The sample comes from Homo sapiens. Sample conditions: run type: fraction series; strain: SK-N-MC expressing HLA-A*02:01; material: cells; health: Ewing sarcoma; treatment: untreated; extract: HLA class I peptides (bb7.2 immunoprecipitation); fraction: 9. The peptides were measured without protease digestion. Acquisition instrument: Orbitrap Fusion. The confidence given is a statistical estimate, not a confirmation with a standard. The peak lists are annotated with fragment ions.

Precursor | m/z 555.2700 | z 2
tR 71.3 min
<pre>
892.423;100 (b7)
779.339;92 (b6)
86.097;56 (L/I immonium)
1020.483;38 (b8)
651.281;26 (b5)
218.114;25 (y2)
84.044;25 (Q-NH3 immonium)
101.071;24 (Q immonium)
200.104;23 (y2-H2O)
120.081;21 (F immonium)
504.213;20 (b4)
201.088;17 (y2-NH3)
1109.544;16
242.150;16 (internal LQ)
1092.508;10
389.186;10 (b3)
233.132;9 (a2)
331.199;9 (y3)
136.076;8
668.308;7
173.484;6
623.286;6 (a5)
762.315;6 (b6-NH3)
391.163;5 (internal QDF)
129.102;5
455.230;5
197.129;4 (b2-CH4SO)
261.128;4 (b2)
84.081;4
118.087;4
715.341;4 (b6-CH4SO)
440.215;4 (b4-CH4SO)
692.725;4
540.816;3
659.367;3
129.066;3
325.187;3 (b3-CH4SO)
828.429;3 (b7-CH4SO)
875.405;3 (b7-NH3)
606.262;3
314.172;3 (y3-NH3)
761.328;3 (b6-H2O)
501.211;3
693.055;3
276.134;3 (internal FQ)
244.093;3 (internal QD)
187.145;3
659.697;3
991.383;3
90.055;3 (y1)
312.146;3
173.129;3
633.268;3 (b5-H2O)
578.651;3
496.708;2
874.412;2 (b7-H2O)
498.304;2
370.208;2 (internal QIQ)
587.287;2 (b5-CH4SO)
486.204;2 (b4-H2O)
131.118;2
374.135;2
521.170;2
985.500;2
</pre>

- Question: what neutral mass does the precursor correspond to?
  A neutral mass of 1108.525 Da follows from (m/z − 1.00728) × 2.

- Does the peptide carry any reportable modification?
  Yes, this peptide has oxidation on M1.

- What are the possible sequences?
  M(+15.99)LQDFQIQA
Posterior probability: 0.99

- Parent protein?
  V-type proton ATPase subunit S1 (ATP6AP1, Q15904), residues 396 to 404.